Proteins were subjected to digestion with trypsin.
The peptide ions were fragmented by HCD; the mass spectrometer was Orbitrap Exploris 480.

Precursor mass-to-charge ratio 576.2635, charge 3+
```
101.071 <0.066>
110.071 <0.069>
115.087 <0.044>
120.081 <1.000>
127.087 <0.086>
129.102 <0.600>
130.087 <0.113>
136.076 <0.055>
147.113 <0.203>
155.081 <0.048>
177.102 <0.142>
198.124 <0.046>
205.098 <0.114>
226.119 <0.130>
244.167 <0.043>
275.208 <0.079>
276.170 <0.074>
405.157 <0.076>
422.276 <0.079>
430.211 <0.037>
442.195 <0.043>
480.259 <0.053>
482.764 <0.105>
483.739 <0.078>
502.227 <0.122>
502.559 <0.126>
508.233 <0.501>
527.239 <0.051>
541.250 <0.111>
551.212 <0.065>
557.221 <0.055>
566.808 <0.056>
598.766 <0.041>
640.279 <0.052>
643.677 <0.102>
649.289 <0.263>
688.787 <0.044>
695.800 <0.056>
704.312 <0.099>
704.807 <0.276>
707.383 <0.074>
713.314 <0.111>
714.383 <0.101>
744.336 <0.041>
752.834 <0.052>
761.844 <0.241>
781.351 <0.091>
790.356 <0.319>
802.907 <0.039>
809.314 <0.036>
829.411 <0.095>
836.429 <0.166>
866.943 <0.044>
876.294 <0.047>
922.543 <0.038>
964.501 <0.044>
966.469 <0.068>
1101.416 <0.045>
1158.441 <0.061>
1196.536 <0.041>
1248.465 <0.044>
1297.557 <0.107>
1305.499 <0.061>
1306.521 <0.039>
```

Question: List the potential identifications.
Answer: FGPQTDDHDYEFKK [99%]

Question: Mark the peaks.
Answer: 101.071: Imm-Q | 110.071: Imm-H | 120.081: Imm-F | 127.087: int GP-CO | 129.102: y(1)-H2O | 130.087: y(1)-NH3 | 136.076: Imm-Y | 147.113: y(1) | 155.081: int GP | 177.102: a(2) | 198.124: int PQ-CO | 205.098: b(2) | 226.119: int PQ | 275.208: y(2) | 276.170: int FK | 422.276: y(3) | 430.211: b(4) | 442.195: int PQTD | 483.739: y(7)²⁺ | 508.233: y(12)³⁺ | 527.239: y(13)³⁺ | 541.250: y(8)²⁺ | 557.221: int PQTDD | 598.766: y(9)²⁺ | 640.279: y(10)-H2O²⁺ | 649.289: y(10)²⁺ | 704.312: y(11)-H2O²⁺ | 704.807: y(11)-NH3²⁺ | 713.314: y(11)²⁺ | 714.383: y(5) | 752.834: y(12)-H2O²⁺ | 761.844: y(12)²⁺ | 781.351: y(13)-H2O²⁺ | 790.356: y(13)²⁺ | 829.411: y(6) | 966.469: y(7) | 1158.441: b(10)-H2O | 1196.536: y(9) | 1297.557: y(10) | 1305.499: b(11)